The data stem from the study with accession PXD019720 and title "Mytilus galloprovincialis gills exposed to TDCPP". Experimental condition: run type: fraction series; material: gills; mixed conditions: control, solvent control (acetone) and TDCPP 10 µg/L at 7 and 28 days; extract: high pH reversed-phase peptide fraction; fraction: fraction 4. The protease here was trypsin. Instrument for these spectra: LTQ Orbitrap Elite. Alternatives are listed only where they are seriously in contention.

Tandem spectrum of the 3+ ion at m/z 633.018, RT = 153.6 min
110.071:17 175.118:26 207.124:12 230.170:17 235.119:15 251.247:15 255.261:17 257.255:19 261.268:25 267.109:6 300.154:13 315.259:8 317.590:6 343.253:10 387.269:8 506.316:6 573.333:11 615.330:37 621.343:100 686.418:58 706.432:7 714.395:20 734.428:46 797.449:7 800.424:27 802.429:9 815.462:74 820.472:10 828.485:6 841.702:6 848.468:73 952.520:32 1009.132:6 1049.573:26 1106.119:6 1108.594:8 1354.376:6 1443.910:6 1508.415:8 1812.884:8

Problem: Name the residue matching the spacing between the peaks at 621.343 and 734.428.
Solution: The gap comes to 113.085. The residue that fits is leucine or isoleucine (L/I), residue mass 113.084.

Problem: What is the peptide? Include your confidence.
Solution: (tmt)-LYDLNPHEIGELVR (0.99)

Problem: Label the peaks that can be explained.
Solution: 621.343 -> b3, 815.462 -> y7, 848.468 -> b5, 686.418 -> y6, 734.428 -> b4, 952.520 -> y8, 1049.573 -> y9, 175.118 -> y1, 230.170 -> tag ion, 110.071 -> imm(H), 235.119 -> int. PH, 300.154 -> int. EIG, 207.124 -> int. PH-28, 573.333 -> y5, 343.253 -> b1, 820.472 -> a5, 387.269 -> y3, 315.259 -> a1, 706.432 -> a4, 797.449 -> y7-18, 506.316 -> b2, 267.109 -> int. HE

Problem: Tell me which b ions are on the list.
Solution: b1, b2, b3, b4 and b5.

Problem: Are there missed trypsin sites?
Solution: None were missed.

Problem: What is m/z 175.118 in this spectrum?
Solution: m/z 175.118 is due to y1, that is, the last residue (R), charge 1+.

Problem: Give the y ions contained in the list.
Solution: y1, y3, y5, y6, y7, y8 and y9.